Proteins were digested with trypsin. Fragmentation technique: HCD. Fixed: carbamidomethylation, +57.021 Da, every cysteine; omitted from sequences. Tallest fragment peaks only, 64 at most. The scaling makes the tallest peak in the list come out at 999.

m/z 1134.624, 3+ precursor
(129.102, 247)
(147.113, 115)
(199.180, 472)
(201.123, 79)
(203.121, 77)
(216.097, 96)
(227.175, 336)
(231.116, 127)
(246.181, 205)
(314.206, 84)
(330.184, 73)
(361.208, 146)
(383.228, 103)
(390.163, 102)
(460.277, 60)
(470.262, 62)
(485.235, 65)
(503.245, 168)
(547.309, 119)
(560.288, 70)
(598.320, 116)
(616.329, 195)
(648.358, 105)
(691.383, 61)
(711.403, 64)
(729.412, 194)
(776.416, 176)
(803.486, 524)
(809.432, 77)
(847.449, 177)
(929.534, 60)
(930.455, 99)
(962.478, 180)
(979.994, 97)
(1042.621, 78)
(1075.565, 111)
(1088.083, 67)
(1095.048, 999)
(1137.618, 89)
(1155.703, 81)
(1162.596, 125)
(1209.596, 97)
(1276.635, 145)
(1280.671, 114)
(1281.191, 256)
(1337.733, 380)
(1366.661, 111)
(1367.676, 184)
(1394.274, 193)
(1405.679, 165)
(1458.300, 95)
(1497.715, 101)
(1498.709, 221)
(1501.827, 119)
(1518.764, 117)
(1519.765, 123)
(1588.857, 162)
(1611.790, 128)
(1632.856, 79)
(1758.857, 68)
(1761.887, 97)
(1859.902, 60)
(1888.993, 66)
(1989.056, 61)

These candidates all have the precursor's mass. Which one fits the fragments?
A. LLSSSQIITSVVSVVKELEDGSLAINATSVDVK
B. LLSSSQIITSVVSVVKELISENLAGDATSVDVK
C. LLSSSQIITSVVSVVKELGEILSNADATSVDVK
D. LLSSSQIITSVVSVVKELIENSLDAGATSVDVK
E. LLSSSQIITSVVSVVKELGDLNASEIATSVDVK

Option D, LLSSSQIITSVVSVVKELIENSLDAGATSVDVK. Matching the b and y ions to the spectrum gives 13 for A, 17 for B, 13 for C, 19 for D and 14 for E.

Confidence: confident
Assignments: y1-H2O = 129.102; y1 = 147.113; a2 = 199.180; b2 = 227.175; y2 = 246.181; b3 = 314.206; y3 = 361.208; b4-H2O = 383.228; int(SSSQ) = 390.163; y4 = 460.277; b5-H2O = 470.262; y5 = 547.309; b6-H2O = 598.320; b6 = 616.329; y6 = 648.358; b7-H2O = 711.403; b7 = 729.412; y8 = 776.416; y9 = 847.449; y10 = 962.478; y11 = 1075.565; y12 = 1162.596; y13 = 1276.635; y14 = 1405.679; y15 = 1518.764; y15 iso1 = 1519.765; y18 = 1888.993